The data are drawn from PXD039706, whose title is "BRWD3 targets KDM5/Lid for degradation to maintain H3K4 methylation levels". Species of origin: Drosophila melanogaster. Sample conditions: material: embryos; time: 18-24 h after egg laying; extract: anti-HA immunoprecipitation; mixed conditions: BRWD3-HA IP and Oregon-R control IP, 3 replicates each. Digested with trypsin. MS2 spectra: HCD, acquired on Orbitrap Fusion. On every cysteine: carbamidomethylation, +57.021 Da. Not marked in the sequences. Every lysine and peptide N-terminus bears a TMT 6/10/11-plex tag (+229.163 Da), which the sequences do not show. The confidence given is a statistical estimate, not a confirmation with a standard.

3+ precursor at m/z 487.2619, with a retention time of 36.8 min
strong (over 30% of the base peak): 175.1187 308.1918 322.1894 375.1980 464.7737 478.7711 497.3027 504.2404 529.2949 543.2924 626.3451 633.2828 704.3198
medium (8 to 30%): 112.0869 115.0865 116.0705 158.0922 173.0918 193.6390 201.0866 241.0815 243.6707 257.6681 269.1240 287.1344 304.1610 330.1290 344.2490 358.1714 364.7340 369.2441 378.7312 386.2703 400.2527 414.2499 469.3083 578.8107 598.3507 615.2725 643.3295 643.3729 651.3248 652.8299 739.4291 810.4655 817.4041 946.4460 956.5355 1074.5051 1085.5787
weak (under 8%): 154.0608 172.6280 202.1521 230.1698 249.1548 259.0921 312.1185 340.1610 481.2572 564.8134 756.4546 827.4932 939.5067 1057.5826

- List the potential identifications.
  RQELAEEAER, 0.99

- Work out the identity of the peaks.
  y1 175.1187
b7^2 543.2924
y6 704.3198
b3-17 626.3451
b6^2 478.7711
b3^2 322.1894
y5 633.2828
y4 504.2404
b2-17 497.3027
y3 375.1980
b5^2 414.2499
y1-17 158.0922
internal AE 201.0866
y7 817.4041
b8^2 578.8107
immonium R-17 112.0869
b4-17 739.4291
b4^2 378.7312
internal AE-28 173.0918
b1^2 193.6390
y5-18 615.2725
b1 386.2703
y9 1074.5051
b7 1085.5787
y2-17 287.1344
b6 956.5355
b5-17 810.4655
internal EE-18 241.0815
y8 946.4460
y3-17 358.1714
b2^2 257.6681
internal AEE 330.1290
b9^2 643.3295
b3 643.3729
y2 304.1610
b2-17^2 249.1548
internal EE 259.0921
internal AEE-18 312.1185
b5 827.4932
b6-17 939.5067
a7 1057.5826
intact tag 230.1698
b4 756.4546
prec-18^3 481.2572